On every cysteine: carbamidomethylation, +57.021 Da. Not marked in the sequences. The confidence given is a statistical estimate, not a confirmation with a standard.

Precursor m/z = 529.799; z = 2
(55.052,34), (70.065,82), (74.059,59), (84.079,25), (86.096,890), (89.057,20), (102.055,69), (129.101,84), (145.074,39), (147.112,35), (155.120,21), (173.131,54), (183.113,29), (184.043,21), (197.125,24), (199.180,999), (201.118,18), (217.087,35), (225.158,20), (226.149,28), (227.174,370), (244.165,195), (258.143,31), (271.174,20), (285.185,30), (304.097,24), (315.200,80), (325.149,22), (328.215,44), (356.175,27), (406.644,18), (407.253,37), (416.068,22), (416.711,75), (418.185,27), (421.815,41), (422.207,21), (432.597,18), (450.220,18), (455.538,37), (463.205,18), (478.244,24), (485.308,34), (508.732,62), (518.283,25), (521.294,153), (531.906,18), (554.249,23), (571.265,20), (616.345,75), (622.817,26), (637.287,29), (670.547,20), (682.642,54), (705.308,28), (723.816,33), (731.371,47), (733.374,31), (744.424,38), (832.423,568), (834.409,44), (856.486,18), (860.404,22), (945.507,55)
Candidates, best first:
* LITDMGLAPK: firm
PTMs: none
Monoisotopic mass: 1057.5842 Da
Share of listed intensity explained: 73%
Species: Haloferax mediterranei
Measured neutral mass: 1057.583 Da
Residues the ladder does not order: G6-L7
Ions assigned: 70.065 [imm(P)], 74.059 [imm(T)], 86.096 [imm(L/I)], 129.101 [y1-H2O], 147.112 [y1], 199.180 [a2], 227.174 [b2], 244.165 [y2], 304.097 [internal DMG], 315.200 [y3], 416.711 [y8++], 485.308 [y5], 521.294 [precursor-NH3++], 616.345 [y6], 731.371 [y7], 832.423 [y8], 945.507 [y9]

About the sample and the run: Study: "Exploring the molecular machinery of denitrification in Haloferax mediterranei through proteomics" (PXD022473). Source species: Haloferax mediterranei ATCC 33500. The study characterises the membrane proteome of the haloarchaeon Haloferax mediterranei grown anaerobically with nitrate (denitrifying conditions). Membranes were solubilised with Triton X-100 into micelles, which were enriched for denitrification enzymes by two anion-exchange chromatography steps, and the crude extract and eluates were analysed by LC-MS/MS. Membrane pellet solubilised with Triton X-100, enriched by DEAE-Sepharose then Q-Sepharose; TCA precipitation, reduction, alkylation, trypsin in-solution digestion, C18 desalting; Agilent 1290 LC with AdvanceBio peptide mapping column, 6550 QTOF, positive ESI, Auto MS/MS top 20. Recorded for this sample: strain: R-4 (ATCC 33500); material: membrane fraction (detergent micelles); genotype: wild type; treatment: anaerobic with 50 mM nitrate (denitrifying); time: 6 days anaerobic incubation; medium: 20% salt water with 0.5% yeast extract; extract: Triton X-100 solubilised membrane proteins; method: reversed-phase peptide LC, positive ESI QTOF, Auto MS/MS. Protease: trypsin. Fragmentation: CID.